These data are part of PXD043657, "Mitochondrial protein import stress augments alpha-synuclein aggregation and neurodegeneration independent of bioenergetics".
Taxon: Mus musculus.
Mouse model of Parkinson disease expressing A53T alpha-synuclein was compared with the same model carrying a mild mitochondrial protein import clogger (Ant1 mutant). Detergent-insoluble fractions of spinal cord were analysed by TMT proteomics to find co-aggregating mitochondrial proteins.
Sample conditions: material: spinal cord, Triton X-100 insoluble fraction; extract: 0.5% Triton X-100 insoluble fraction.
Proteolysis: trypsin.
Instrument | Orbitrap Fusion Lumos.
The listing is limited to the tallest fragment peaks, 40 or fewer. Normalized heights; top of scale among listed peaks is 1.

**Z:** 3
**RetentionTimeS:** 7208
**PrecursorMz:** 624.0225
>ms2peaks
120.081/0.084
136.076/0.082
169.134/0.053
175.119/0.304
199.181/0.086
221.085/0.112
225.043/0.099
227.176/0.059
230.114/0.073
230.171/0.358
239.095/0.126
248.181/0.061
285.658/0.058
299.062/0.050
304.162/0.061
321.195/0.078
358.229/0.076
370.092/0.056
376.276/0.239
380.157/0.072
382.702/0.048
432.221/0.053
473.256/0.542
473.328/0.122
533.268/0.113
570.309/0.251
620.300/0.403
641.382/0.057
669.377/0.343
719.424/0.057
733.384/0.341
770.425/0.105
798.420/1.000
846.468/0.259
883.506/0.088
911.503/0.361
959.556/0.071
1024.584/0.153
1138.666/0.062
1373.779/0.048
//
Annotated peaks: 175.119 [y1]; 199.181 [int. LL-CO]; 227.176 [int. LL]; 230.114 [int. TQ]; 230.171 [whole tag]; 304.162 [y2]; 358.229 [b1]; 432.221 [y3]; 473.256 [b2]; 533.268 [y4]; 570.309 [b3]; 620.300 [y5]; 641.382 [a4]; 669.377 [b4]; 733.384 [y6]; 770.425 [a5]; 798.420 [b5]; 846.468 [y7]; 883.506 [a6]; 911.503 [b6]; 959.556 [y8]; 1024.584 [b7]
First choice: [TMT6plex]-QDPVELLLLSTQER [99%]
PTMs: a TMT 6/10/11-plex tag on the N-terminus; Molecular formula: C79[13C]4H141N20[15N]O27; Mass error: +2.5 ppm; Intensity explained: 77%; Backbone bonds with an ion: 13 of 13; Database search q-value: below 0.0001; Neutral mass: 1869.046 Da